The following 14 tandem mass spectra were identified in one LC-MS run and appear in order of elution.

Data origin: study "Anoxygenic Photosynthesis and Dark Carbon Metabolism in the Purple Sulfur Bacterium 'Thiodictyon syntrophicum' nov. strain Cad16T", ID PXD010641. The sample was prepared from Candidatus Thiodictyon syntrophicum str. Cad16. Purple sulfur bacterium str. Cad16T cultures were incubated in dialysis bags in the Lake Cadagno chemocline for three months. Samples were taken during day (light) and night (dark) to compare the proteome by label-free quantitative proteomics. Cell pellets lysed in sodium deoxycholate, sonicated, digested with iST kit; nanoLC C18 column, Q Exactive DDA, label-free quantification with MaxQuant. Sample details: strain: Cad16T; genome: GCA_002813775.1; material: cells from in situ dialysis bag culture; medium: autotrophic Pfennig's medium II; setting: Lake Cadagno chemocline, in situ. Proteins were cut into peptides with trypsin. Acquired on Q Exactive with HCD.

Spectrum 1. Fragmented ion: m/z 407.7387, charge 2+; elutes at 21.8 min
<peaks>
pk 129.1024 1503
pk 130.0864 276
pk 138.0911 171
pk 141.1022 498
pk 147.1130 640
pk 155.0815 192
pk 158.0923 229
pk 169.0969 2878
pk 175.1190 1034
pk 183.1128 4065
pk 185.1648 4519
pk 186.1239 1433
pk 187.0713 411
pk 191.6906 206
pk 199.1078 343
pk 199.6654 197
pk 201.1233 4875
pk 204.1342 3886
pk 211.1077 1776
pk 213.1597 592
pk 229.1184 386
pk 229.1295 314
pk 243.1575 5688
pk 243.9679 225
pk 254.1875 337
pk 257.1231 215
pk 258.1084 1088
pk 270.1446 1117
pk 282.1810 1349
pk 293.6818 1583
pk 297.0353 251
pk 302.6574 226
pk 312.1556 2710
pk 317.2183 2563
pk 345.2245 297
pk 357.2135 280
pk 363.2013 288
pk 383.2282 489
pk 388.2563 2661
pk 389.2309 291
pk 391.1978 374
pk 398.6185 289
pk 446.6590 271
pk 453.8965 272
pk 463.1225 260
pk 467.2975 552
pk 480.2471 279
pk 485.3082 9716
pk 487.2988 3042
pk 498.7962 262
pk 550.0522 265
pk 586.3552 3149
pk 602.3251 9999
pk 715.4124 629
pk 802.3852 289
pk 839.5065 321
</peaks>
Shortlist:
* EVTPAIGK 99%
Modified residues: none
Molecular formula: C36H63N9O12
Precursor mass error: +4.0 ppm
Cleavages seen: 6 of 7
Explained peaks: y1-H2O at 129.1024 | y1-NH3 at 130.0864 | internal PA-CO at 141.1022 | y1 at 147.1130 | internal PA at 169.0969 | y2-H2O at 186.1239 | internal TP at 199.1078 | a2 at 201.1233 | y2 at 204.1342 | b2-H2O at 211.1077 | b2 at 229.1184 | y5²⁺ at 243.1575 | internal TPA at 270.1446 | internal PAI at 282.1810 | y6²⁺ at 293.6818 | b3-H2O at 312.1556 | y3 at 317.2183 | internal TPAI at 383.2282 | y4 at 388.2563 | b5-H2O at 480.2471 | y5 at 485.3082 | y6 at 586.3552

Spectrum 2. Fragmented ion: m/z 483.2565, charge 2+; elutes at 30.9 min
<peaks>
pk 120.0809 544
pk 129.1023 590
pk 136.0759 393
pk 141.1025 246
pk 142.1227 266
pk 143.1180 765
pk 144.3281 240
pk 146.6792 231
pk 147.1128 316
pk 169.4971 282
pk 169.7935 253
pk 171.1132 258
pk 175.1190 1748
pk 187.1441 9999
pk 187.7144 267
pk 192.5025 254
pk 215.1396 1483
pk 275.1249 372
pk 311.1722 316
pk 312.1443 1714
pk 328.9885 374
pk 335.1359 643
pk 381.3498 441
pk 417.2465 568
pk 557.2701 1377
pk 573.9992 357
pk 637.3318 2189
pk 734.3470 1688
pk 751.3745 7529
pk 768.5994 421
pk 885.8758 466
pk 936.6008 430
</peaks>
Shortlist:
* TLNGYIER 98%
Modified residues: none
Molecular formula: C42H68N12O14
Precursor mass error: +0.7 ppm
Cleavages seen: 4 of 7
Explained peaks: immonium Y at 136.0759 | y1 at 175.1190 | a2 at 187.1441 | b2 at 215.1396 | b3-H2O at 311.1722 | internal NGY at 335.1359 | y3 at 417.2465 | y5 at 637.3318 | y6-NH3 at 734.3470 | y6 at 751.3745

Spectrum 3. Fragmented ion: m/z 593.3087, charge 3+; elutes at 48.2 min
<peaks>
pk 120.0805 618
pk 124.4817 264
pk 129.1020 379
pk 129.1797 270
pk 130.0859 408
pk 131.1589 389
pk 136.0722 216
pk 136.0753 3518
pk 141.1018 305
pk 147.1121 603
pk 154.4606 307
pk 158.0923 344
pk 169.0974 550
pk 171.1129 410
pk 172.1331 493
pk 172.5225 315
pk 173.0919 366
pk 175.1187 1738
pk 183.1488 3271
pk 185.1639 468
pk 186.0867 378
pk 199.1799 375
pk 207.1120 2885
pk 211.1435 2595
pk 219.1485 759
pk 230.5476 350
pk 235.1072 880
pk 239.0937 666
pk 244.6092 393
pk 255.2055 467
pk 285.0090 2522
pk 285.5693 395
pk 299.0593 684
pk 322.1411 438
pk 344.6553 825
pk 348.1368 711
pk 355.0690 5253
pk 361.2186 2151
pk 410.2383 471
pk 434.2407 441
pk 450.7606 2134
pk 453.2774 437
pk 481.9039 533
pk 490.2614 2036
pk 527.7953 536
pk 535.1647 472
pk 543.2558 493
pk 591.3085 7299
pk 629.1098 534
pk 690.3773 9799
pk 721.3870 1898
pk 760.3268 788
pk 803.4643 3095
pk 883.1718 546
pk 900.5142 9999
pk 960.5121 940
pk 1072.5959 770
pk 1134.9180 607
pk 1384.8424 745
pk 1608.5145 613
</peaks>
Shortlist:
* YANANTAATPLVTESVR 99%
Modified residues: none
Molecular formula: C76H124N22O27
Precursor mass error: +2.0 ppm
Cleavages seen: 9 of 16
Explained peaks: immonium Y at 136.0753 | y1-NH3 at 158.0923 | internal TA at 173.0919 | y1 at 175.1187 | internal PL-CO at 183.1488 | internal AN at 186.0867 | a2 at 207.1120 | internal PL at 211.1435 | b2 at 235.1072 | y3 at 361.2186 | y8²⁺ at 450.7606 | y4 at 490.2614 | y10-H2O²⁺ at 527.7953 | y5 at 591.3085 | y6 at 690.3773 | b8-NH3 at 760.3268 | y7 at 803.4643 | y8 at 900.5142 | y10 at 1072.5959

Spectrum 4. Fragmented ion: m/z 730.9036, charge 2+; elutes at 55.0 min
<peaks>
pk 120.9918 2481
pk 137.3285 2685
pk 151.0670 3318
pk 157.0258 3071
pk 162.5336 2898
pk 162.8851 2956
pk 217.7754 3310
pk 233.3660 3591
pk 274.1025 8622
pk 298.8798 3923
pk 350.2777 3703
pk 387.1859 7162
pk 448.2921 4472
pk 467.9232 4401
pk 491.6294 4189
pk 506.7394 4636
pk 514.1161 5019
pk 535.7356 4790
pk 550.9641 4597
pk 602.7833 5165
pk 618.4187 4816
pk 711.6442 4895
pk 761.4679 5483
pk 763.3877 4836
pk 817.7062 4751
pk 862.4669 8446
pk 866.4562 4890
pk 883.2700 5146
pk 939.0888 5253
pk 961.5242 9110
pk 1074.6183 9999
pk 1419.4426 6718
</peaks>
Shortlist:
* SDAILVVNAGSSSIK 90%
Modified residues: none
Molecular formula: C62H109N17O23
Precursor mass error: +3.0 ppm
Cleavages seen: 5 of 14
Explained peaks: b3 at 274.1025 | b4 at 387.1859 | y8 at 763.3877 | y9 at 862.4669 | b9-NH3 at 866.4562 | y10 at 961.5242 | y11 at 1074.6183

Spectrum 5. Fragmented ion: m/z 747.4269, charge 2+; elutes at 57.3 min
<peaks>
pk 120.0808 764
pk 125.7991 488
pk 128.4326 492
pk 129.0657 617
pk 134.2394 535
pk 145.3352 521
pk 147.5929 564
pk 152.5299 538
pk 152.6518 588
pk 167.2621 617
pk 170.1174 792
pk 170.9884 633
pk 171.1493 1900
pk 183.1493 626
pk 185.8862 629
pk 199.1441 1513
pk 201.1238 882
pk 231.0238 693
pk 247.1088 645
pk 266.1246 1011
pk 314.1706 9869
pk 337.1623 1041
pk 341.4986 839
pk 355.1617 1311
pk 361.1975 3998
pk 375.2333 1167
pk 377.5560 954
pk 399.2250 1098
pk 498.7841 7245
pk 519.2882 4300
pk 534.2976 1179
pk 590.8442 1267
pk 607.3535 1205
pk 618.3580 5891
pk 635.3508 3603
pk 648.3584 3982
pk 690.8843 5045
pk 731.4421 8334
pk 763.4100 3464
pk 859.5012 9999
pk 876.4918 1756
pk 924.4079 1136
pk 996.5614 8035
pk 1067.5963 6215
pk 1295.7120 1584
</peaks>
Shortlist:
* VVDLAHQIVGSSRI 99%
Modified residues: none
Molecular formula: C65H112N20O20
Precursor mass error: +2.1 ppm
Cleavages seen: 9 of 13
Explained peaks: a2 at 171.1493 | b2 at 199.1441 | internal HQ at 266.1246 | b3 at 314.1706 | internal AHQ at 337.1623 | y3 at 375.2333 | internal VDLA at 399.2250 | y9²⁺ at 498.7841 | y5 at 519.2882 | y10²⁺ at 534.2976 | y11²⁺ at 590.8442 | a6 at 607.3535 | y6 at 618.3580 | b6 at 635.3508 | y12²⁺ at 648.3584 | y7 at 731.4421 | b7 at 763.4100 | y8 at 859.5012 | b8 at 876.4918 | y9 at 996.5614 | y10 at 1067.5963 | y12 at 1295.7120

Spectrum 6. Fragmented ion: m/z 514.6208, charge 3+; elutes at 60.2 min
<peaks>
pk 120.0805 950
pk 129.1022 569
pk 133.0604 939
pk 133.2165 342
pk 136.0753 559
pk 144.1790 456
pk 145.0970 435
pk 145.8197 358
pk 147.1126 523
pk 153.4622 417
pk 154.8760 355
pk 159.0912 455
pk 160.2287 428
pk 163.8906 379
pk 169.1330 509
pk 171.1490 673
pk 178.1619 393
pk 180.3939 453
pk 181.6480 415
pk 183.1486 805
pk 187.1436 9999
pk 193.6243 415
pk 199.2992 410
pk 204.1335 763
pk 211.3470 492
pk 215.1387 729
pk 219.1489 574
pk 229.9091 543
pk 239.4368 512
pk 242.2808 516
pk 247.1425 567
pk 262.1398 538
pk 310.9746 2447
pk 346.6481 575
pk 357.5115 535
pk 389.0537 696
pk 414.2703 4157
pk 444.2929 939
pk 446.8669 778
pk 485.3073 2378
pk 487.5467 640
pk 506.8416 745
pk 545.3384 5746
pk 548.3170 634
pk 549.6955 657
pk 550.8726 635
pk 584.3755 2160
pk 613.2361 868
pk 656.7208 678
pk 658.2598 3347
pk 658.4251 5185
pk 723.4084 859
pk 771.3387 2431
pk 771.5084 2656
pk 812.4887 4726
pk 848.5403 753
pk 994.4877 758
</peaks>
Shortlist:
* EHYNNLLITAVVR 90%
Modified residues: none
Molecular formula: C69H112N20O20
Precursor mass error: +2.8 ppm
Cleavages seen: 5 of 12
Explained peaks: immonium Y at 136.0753 | y4 at 444.2929 | y5 at 545.3384 | b5 at 658.2598 | y6 at 658.4251 | b6 at 771.3387 | y7 at 771.5084
Probable second peptide in the scan: TIDLVAPIGK (2+), giving y1 at 147.1126 | y2 at 204.1335 | b2 at 215.1387 | y4 at 414.2703 | y5 at 485.3073 | y6 at 584.3755 | y8 at 812.4887

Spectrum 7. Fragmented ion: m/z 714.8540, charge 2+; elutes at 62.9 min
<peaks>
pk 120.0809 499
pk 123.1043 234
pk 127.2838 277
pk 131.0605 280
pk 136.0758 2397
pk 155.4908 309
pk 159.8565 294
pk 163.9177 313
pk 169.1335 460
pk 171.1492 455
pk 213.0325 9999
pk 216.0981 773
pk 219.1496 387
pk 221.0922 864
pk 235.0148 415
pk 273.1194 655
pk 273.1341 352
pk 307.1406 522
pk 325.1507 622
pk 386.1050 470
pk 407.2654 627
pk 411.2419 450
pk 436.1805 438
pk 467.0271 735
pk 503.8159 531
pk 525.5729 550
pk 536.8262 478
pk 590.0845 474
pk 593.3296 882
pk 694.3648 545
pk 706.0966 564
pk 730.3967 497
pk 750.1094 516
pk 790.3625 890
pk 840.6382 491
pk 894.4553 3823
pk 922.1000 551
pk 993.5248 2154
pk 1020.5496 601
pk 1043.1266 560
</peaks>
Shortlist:
* YGSQVSVDADFLK 90%
Modified residues: none
Molecular formula: C64H97N15O22
Precursor mass error: +0.1 ppm
Cleavages seen: 5 of 12
Explained peaks: immonium F at 120.0809 | immonium Y at 136.0758 | b2 at 221.0922 | internal GSQ at 273.1194 | y3 at 407.2654 | b4 at 436.1805 | y5 at 593.3296 | y8 at 894.4553 | y9 at 993.5248

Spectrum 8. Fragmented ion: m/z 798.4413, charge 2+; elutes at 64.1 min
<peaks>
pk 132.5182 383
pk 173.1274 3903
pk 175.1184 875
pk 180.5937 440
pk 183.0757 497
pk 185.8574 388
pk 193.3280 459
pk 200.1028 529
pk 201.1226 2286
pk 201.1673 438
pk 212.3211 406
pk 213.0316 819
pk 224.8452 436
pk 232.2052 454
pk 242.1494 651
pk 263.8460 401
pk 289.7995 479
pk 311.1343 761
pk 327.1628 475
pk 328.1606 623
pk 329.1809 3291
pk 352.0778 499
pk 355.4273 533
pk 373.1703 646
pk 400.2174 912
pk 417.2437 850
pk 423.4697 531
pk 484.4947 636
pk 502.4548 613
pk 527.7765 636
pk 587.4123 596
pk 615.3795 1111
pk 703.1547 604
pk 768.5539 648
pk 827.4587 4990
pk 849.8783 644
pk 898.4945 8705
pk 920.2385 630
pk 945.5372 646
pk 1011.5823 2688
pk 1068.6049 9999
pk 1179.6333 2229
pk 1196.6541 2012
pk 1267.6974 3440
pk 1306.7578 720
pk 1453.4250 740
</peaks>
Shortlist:
* SIQAQGIAPDVVLER 99%
Modified residues: none
Molecular formula: C69H118N20O23
Precursor mass error: +0.1 ppm
Cleavages seen: 10 of 14
Explained peaks: a2 at 173.1274 | y1 at 175.1184 | internal QA at 200.1028 | b2 at 201.1226 | internal IQ at 242.1494 | internal QAQ at 328.1606 | b3 at 329.1809 | b4 at 400.2174 | y3 at 417.2437 | y5 at 615.3795 | y7 at 827.4587 | y8 at 898.4945 | y9 at 1011.5823 | y10 at 1068.6049 | b12 at 1179.6333 | y11 at 1196.6541 | y12 at 1267.6974

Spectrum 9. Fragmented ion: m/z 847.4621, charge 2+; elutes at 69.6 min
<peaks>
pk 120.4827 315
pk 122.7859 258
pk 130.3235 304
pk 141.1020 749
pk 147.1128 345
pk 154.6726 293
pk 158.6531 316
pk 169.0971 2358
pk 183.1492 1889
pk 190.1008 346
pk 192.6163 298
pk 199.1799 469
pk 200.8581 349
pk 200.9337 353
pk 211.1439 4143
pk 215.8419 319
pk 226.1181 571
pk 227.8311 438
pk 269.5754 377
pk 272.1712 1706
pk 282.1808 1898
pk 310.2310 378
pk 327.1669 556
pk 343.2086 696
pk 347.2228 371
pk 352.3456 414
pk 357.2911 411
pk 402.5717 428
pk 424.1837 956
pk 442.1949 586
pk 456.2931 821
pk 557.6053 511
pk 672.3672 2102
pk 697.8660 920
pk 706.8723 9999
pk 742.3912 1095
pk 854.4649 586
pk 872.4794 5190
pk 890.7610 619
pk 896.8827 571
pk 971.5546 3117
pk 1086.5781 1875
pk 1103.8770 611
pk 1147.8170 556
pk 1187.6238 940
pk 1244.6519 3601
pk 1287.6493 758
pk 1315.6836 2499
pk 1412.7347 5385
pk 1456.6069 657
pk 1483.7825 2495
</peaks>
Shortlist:
* LPAPAGTDVSLSEIAPR 99%
Modified residues: none
Molecular formula: C74H124N20O25
Precursor mass error: +2.9 ppm
Cleavages seen: 12 of 16
Explained peaks: internal PA-CO at 141.1020 | internal PA at 169.0971 | a2 at 183.1492 | b2 at 211.1439 | internal PAG at 226.1181 | y2 at 272.1712 | b3 at 282.1808 | internal PAGT at 327.1669 | y3 at 343.2086 | internal PAGTD at 442.1949 | y4 at 456.2931 | y6 at 672.3672 | y14-H2O²⁺ at 697.8660 | y14²⁺ at 706.8723 | y15²⁺ at 742.3912 | y8-H2O at 854.4649 | y8 at 872.4794 | y9 at 971.5546 | y10 at 1086.5781 | y11 at 1187.6238 | y12 at 1244.6519 | y13 at 1315.6836 | y14 at 1412.7347 | y15 at 1483.7825

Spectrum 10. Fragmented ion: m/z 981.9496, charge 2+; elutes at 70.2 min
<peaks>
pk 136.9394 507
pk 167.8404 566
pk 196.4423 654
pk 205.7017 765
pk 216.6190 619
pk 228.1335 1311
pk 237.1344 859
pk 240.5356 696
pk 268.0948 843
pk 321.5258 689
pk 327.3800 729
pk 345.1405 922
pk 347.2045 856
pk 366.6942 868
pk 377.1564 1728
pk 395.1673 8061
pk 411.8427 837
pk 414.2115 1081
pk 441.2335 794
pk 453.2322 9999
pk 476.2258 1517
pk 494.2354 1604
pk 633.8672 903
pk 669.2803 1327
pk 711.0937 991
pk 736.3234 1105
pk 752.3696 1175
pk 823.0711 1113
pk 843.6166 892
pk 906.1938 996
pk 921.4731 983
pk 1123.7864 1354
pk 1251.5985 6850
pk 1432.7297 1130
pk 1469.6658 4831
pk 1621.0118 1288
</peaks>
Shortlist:
* EQHVSMPASLVDEDMFK 90%
Modified residues: none
Molecular formula: C84H131N21O29S2
Precursor mass error: -0.8 ppm
Cleavages seen: 3 of 16
Explained peaks: internal HV at 237.1344 | b3-H2O at 377.1564 | b3 at 395.1673 | b4-H2O at 476.2258 | b4 at 494.2354 | y11 at 1251.5985 | y13 at 1469.6658

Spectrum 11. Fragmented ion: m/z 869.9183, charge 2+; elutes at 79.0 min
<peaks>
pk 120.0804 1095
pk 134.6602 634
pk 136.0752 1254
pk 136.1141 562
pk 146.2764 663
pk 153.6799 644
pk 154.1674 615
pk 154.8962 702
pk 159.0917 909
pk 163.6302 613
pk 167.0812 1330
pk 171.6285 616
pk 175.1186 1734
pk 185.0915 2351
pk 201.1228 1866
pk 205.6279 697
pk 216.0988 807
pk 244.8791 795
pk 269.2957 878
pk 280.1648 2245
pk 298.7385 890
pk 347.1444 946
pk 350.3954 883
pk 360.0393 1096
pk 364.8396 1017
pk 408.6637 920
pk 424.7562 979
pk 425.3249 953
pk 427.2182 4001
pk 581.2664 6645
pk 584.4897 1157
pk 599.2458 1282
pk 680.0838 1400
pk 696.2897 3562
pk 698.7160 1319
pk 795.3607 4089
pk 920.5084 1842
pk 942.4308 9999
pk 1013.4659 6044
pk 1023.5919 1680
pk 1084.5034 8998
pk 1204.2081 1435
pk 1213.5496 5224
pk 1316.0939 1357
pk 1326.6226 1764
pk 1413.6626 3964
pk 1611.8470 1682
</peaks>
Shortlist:
* VEPSLEAAFVDYGADR 99%
Modified residues: none
Molecular formula: C77H115N19O27
Precursor mass error: +0.6 ppm
Cleavages seen: 10 of 15
Explained peaks: immonium F at 120.0804 | immonium Y at 136.0752 | internal PS-H2O at 167.0812 | y1 at 175.1186 | internal PS at 185.0915 | a2 at 201.1228 | internal EPSL at 427.2182 | y5 at 581.2664 | y6 at 696.2897 | y7 at 795.3607 | y8 at 942.4308 | y9 at 1013.4659 | y10 at 1084.5034 | y11 at 1213.5496 | y12 at 1326.6226 | y13 at 1413.6626

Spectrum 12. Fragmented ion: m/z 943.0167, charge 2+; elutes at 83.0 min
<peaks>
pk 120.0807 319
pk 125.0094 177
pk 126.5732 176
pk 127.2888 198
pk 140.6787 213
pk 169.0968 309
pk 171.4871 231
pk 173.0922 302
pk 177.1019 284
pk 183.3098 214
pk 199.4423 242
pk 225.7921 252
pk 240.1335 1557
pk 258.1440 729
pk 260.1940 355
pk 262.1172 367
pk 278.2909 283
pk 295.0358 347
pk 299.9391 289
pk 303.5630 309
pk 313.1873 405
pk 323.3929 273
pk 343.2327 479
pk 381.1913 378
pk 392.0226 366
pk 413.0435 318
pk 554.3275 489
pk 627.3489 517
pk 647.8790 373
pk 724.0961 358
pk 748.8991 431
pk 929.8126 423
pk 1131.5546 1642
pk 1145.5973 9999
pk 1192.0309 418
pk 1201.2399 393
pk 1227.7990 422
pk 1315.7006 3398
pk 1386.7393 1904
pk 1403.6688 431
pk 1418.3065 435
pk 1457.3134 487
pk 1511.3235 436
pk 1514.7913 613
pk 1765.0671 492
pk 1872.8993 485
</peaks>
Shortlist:
* VSAIQAGLPIESVAMGVSR 90%
Modified residues: none
Molecular formula: C81H141N23O26S
Precursor mass error: +2.6 ppm
Cleavages seen: 6 of 18
Explained peaks: b2-H2O at 169.0968 | b3-H2O at 240.1335 | b3 at 258.1440 | internal AIQ at 313.1873 | b7 at 627.3489 | y15-H2O²⁺ at 748.8991 | y11 at 1145.5973 | y13 at 1315.7006 | y14 at 1386.7393 | y15 at 1514.7913

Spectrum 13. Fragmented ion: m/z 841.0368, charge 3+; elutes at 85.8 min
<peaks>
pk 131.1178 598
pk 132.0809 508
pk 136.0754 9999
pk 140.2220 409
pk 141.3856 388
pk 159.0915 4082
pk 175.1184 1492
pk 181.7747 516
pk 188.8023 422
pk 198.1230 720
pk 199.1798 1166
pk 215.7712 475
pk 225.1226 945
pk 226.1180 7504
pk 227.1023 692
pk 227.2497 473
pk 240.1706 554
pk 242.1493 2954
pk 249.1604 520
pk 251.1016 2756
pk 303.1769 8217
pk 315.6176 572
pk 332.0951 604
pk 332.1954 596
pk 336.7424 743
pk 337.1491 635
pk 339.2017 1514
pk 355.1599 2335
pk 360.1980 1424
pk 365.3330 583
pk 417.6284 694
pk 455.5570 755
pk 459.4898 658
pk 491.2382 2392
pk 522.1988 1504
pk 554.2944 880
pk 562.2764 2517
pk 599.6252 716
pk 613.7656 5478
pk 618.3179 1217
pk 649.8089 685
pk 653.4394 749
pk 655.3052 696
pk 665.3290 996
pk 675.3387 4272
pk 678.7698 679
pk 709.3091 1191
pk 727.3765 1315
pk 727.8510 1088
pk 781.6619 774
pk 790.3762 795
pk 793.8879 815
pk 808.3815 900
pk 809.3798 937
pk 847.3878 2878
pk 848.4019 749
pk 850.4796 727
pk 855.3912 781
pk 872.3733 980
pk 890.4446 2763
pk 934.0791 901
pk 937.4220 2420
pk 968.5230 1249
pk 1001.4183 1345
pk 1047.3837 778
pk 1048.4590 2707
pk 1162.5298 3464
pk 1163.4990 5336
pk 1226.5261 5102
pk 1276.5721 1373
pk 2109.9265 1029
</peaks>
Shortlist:
* DYWGTGGGPLAGYPQEYM[Oxidation]AMANR 90%
Modified residues: oxidation on M18
Molecular formula: C111H157N29O35S2
Precursor mass error: +1.9 ppm
Cleavages seen: 9 of 22
Explained peaks: immonium Y at 136.0754 | immonium W at 159.0915 | y1 at 175.1184 | a2 at 251.1016 | y6²⁺ at 355.1599 | y3 at 360.1980 | y4 at 491.2382 | b4 at 522.1988 | y5 at 562.2764 | y10²⁺ at 613.7656 | y6 at 709.3091 | y15-H2O²⁺ at 855.3912 | y7 at 872.3733 | y8-CH4SO at 937.4220 | y8 at 1001.4183 | y10-CH4SO at 1162.5298 | y10 at 1226.5261
Probable second peptide in the scan: IQPQIGPAYYLIDSNGDGSLDQR (3+), giving b2 at 242.1493 | y2 at 303.1769 | b3 at 339.2017 | y5 at 618.3179 | y6 at 675.3387 | y8 at 847.3878 | b9 at 968.5230 | y10 at 1048.4590 | y12 at 1276.5721

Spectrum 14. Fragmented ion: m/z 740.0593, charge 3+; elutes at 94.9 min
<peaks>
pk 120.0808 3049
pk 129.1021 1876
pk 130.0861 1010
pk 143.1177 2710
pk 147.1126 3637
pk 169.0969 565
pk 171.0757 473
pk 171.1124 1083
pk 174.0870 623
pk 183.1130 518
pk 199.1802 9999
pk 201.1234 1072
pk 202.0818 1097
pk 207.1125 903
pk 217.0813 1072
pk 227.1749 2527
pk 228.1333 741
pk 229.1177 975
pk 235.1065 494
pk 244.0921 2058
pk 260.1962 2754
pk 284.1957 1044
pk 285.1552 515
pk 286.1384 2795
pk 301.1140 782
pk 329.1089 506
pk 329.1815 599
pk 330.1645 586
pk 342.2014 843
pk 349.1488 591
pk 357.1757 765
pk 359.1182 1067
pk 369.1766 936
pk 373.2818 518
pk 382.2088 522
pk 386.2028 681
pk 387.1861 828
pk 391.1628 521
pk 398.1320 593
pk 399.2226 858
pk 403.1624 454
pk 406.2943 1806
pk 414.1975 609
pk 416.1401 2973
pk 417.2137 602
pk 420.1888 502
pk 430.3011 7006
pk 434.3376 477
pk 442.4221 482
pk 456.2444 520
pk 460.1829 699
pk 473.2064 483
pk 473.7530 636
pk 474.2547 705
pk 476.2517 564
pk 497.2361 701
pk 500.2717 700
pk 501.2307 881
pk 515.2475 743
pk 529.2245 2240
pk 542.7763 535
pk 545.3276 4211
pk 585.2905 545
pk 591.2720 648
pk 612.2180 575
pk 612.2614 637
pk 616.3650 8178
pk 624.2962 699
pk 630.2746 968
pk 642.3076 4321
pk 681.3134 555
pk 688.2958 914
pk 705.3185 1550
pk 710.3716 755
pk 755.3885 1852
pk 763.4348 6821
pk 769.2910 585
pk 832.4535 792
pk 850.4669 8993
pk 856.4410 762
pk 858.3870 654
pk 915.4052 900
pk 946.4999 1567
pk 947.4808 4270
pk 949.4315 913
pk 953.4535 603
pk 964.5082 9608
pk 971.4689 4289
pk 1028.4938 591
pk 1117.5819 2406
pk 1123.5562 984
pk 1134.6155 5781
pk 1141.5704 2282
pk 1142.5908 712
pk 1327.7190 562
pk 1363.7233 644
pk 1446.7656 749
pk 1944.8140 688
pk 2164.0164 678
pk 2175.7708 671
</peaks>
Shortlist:
* LIDDQGITDLGLNSFADGLIK 99%
Modified residues: none
Molecular formula: C98H160N24O34
Precursor mass error: +1.4 ppm
Cleavages seen: 18 of 20
Explained peaks: immonium F at 120.0808 | y1-H2O at 129.1021 | y1-NH3 at 130.0861 | internal GI-CO at 143.1177 | y1 at 147.1126 | internal GI at 171.1124 | internal NS-CO at 174.0870 | a2 at 199.1802 | internal ID-CO at 201.1234 | internal NS at 202.0818 | internal SF-CO at 207.1125 | internal TD at 217.0813 | b2 at 227.1749 | internal LN at 228.1333 | internal ID at 229.1177 | internal SF at 235.1065 | internal DQ at 244.0921 | y2 at 260.1962 | internal LGL at 284.1957 | internal GLN at 285.1552 | internal DLG at 286.1384 | internal DQG at 301.1140 | internal ITD at 330.1645 | b3 at 342.2014 | internal NSF at 349.1488 | internal ADGL at 357.1757 | internal DDQ at 359.1182 | y3 at 373.2818 | internal GITD at 387.1861 | internal FADG at 391.1628 | internal DLGL at 399.2226 | internal DQGI at 414.1975 | internal DDQG at 416.1401 | internal NSFA at 420.1888 | y4 at 430.3011 | y9-H2O²⁺ at 473.7530 | y9-H2O²⁺ 13C at 474.2547 | y5 at 545.3276 | b5 at 585.2905 | y6 at 616.3650 | b6-H2O at 624.2962 | b6 at 642.3076 | b7 at 755.3885 | y7 at 763.4348 | y8-H2O at 832.4535 | y8 at 850.4669 | b8 at 856.4410 | y9-H2O at 946.4999 | y9-NH3 at 947.4808 | b9-H2O at 953.4535 | y9 at 964.5082 | b9 at 971.4689 | y11-NH3 at 1117.5819 | b11-H2O at 1123.5562 | y11 at 1134.6155 | b11 at 1141.5704